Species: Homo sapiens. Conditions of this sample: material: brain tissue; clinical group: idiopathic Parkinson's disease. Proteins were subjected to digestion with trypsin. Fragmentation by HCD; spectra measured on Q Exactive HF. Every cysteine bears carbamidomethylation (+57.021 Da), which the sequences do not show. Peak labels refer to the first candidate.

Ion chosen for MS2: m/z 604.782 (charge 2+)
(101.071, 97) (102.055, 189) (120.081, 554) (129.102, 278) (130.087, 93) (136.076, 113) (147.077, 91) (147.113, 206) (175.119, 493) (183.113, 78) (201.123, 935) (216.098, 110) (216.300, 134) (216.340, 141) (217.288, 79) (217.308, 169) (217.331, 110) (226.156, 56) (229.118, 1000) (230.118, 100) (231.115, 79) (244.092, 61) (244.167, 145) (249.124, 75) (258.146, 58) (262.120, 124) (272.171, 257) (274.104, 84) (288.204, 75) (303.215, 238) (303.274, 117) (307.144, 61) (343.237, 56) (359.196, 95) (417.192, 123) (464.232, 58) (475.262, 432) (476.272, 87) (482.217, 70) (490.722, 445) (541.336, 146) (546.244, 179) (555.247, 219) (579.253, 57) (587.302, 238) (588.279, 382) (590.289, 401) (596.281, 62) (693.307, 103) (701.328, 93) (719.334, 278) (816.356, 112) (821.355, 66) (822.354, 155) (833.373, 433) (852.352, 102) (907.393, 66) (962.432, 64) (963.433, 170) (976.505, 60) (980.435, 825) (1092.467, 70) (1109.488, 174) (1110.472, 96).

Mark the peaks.
y1 +K 147.113, y2 +R 303.215, y4 +GD 475.262, y5 +D 590.289, y6 +E 719.334, y7 +N 833.373, y7 2+ 417.192, y8 +F 980.435, y8 2+ 490.722, y9 +E 1109.488, y9 2+ 555.247, b2 +VE 229.118, y1-H2O 129.102, y1-NH3 130.087, y6-H2O 701.328, y7-NH3 816.356, y8-H2O 962.432, y8-NH3 2+ 482.217, y9-NH3 1092.467, y9-H2O 2+ 546.244, a2 201.123, NE-CO internal 216.098, NE internal 244.092, FN internal 262.120, imm. E 102.055, imm. F 120.081

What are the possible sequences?
VEFNEDGDRK
Reliability: very strong
Other possibilities: none close

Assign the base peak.
m/z 229.118 is b2: the first 2 residues (VE), charge 1+.